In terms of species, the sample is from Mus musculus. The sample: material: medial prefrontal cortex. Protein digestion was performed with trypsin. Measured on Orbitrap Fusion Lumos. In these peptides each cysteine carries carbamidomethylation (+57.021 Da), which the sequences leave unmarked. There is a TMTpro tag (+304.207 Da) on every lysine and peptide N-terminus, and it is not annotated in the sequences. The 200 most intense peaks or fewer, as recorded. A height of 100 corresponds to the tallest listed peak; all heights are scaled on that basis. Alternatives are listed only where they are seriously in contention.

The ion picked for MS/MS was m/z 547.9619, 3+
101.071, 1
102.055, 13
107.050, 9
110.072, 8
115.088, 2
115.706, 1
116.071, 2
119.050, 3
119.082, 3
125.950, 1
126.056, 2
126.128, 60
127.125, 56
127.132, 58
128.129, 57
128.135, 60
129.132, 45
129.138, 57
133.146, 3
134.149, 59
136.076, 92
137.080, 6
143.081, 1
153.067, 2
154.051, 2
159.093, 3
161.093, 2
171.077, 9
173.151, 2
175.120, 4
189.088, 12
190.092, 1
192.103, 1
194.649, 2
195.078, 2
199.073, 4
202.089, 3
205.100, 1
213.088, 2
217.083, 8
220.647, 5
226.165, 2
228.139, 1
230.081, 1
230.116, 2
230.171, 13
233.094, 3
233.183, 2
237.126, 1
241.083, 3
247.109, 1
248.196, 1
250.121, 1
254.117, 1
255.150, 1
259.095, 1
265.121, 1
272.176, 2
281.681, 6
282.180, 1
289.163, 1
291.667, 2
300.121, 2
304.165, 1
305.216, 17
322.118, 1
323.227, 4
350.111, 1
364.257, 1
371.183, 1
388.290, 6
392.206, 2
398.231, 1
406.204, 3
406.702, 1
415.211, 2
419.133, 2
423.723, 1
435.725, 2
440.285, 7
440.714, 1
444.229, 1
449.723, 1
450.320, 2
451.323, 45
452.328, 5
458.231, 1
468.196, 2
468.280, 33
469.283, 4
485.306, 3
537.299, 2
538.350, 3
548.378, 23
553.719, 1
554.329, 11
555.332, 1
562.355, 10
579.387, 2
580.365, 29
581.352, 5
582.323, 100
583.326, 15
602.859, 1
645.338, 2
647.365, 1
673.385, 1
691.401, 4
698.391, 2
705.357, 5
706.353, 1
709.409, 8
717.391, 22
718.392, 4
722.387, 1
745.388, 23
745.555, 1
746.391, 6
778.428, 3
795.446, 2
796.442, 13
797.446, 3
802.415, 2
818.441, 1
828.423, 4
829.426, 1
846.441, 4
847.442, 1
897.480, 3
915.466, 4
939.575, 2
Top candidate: YNYTSEEK
Estimated probability: 0.99
Competing matches: -
Molecular formula: C61[13C]14H114N12[15N]4O24; Calculated mass: 1640.8543 Da; Protein: Cytoplasmic FMR1-interacting protein 2 (Cyfip2, Q5SQX6); Species: Mus musculus; Precursor neutral mass: 1640.864 Da; Stretches of unproven order: none
Explained peaks: 582.323 b2; 136.076 immonium Y; 126.128 tag reporter; 128.135 tag reporter; 134.149 tag reporter; 127.132 tag reporter; 129.138 tag reporter; 128.129 tag reporter; 127.125 tag reporter; 129.132 tag reporter; 451.323 y1; 468.280 b1; 580.365 y2; 745.388 b3; 717.391 a3; 305.216 cleaved tag; 583.326 b2 M+1; 796.442 y4; 102.055 immonium E; 189.088 int. TS; 554.329 a2; 562.355 y2-H2O; 171.077 int. TS-H2O; 709.409 y3; 217.083 int. SE; 440.285 a1; 137.080 immonium Y M+1; 746.391 b3 M+1; 281.681 y2-H2O++; 452.328 y1 M+1; 718.392 a3 M+1; 828.423 b4-H2O; 469.283 b1 M+1; 691.401 y3-H2O; 915.466 b5-H2O; 199.073 int. SE-H2O; 846.441 b4; 133.146 tag reporter; 797.446 y4 M+1; 241.083 int. EE-H2O; 778.428 y4-H2O; 161.093 int. TS-CO; 226.165 y1++; 392.206 y7+++; 847.442 b4 M+1; 237.126 int. YT-CO; 818.441 a4; 247.109 int. YT-H2O; 265.121 int. YT; 555.332 a2 M+1; 829.426 b4-H2O M+1; 259.095 int. EE; 190.092 int. TS M+1; 282.180 y2-H2O++ M+1